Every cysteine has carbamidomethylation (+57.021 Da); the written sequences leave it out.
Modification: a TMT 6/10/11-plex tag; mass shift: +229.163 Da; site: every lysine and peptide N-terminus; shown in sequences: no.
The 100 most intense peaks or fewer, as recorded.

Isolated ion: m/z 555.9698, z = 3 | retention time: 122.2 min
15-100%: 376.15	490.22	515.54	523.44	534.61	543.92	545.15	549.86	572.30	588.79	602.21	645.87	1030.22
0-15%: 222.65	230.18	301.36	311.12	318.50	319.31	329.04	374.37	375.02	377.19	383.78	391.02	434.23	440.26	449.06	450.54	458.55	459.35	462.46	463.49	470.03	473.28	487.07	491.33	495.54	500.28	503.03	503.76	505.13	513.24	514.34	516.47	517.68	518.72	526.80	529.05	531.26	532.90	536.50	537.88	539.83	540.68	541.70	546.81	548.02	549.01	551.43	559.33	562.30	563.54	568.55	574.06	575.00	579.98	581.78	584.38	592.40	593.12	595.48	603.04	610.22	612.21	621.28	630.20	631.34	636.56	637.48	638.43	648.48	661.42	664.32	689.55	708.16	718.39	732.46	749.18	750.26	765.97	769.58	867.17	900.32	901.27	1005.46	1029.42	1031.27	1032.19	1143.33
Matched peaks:
| m/z | ion |
|---|---|
| 376.15 | y1 |
| 490.22 | y2 |
| 621.28 | y3 |
| 750.26 | y4 |
| 449.06 | y5^2 |
| 559.33 | b3 |
| 769.58 | b5 |
| 523.44 | b7^2 |
| 588.79 | b8^2 |
| 645.87 | b9^2 |
| 531.26 | a3 |
| 549.86 | prec-H2O^3 |
| 377.19 | y1 isotope |
| 491.33 | y2 isotope |
Rank 1: SLEPLM(+15.99)EMNK
Probability correct: 65%
Also possible: SLEPLMEM(+15.99)NK (25%)

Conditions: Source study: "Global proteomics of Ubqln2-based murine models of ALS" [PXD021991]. The study covers Homo sapiens and Mus musculus. The sample: material: hippocampus; tmt channels: Ubqln2 knockout and wild type littermates mixed; method: TMT10-plex SPS-MS3, Orbitrap Fusion; fraction: 10. The proteins underwent trypsin digestion. Fragmentation: CID. Expect fragment mass errors of up to 0.5 m/z.